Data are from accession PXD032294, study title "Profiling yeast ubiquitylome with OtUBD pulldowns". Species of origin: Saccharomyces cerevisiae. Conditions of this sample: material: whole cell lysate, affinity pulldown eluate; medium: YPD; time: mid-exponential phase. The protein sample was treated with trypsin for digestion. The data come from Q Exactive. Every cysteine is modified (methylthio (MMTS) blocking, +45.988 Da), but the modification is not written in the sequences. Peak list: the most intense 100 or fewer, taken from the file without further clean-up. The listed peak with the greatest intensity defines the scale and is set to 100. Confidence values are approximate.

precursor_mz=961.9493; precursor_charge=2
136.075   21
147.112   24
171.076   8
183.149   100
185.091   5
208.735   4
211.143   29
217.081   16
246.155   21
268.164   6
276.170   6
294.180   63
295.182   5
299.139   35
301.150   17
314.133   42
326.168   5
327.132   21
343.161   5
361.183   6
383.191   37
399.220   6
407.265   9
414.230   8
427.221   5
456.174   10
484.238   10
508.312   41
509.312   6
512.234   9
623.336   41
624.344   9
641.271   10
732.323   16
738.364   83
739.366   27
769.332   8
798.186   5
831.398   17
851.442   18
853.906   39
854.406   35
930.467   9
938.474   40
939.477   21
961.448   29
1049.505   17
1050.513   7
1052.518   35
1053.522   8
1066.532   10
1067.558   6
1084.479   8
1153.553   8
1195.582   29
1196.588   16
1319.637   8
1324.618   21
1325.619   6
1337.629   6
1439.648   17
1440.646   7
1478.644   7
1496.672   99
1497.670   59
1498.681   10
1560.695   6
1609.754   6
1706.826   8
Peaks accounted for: 147.112 is y1; 294.180 is y2; 407.265 is y3; 508.312 is y4; 623.336 is y5; 738.364 is y6; 851.442 is y7; 938.474 is y8; 1066.532 is y9; 1195.582 is y10; 1324.618 is y11; 1439.648 is y12; 1496.672 is y13; 1609.754 is y14; 1706.826 is y15; 853.906 is y15 2+; 217.081 is b2; 314.133 is b3; 427.221 is b4; 484.238 is b5; 276.170 is y2-H2O; 1049.505 is y9-NH3; 1478.644 is y13-H2O; 399.220 is a4; 183.149 is int PI-CO; 211.143 is int PI; 268.164 is int PIG; 326.168 is int DPI; 383.191 is int DPIG; 512.234 is int PIGDE; 641.271 is int PIGDEE; 295.182 is y2 isotope; 509.312 is y4 isotope; 624.344 is y5 isotope; 739.366 is y6 isotope; 854.406 is y15 2+ isotope; 939.477 is y8 isotope; 1050.513 is y9-NH3 isotope; 1196.588 is y10 isotope; 1325.619 is y11 isotope; 1440.646 is y12 isotope; 1497.670 is y13 isotope; 1498.681 is y13 2nd isotope
Candidate sequences:
1. TDPIGDEEQSIN[Deamidated]DTIFK | 99%
Modifications: deamidation on N12; Molecular formula: C82H127N19O34; Calculated monoisotopic mass: 1921.8793 Da; Error: +2.5 ppm; Intensity explained: 76%; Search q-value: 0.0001; Protein: Isoleucine--tRNA ligase, cytoplasmic (ILS1, P09436); Protein positions: 1050-1066; Taxon: Saccharomyces cerevisiae; Order not fixed by the main ion series: T1-D2